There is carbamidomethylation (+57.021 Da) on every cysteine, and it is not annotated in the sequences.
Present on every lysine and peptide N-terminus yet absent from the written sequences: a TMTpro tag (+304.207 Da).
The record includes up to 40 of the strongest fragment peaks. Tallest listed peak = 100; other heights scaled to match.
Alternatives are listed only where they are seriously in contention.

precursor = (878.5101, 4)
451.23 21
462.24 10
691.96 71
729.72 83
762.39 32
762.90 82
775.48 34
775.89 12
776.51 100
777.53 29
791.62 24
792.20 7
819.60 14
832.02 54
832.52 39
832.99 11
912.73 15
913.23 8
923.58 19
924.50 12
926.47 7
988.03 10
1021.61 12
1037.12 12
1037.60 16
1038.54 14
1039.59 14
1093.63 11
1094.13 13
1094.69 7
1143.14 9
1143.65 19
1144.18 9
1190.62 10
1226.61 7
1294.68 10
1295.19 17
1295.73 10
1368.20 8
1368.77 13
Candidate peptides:
1) AEKN(+0.98)GVELVLPVDVLVSTDFPDLK: 0.80
2) other: 0.20
Measured neutral mass: 3510.011 Da
Assigned peaks: 451.23 (y_1); 462.24 (y_5(2+)); 775.48 (b_9(2+)); 776.51 (y_4); 777.53 (y_4 iso1); 832.02 (b_10(2+)); 923.58 (y_5); 924.50 (y_5 iso1); 988.03 (b_13(2+)); 1021.61 (y_6-17); 1037.60 (b_14(2+)); 1094.13 (b_15(2+)); 1143.14 (b_16(2+) or y_18-18(2+)); 1190.62 (b_6-18); 1226.61 (y_8); 1295.19 (b_19(2+)); 1368.20 (b_20(2+))

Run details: Species: Streptomyces formicae. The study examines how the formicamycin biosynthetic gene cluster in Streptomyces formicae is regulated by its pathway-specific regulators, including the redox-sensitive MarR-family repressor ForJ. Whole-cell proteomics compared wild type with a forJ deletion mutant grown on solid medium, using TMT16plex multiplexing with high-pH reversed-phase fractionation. Recorded for this sample: material: whole-cell biomass; medium: SFM agar; time: 5 days growth. Digestion enzyme: trypsin. MS/MS on Orbitrap Eclipse, fragmentation by CID. Fragment tolerance: 0.5 m/z.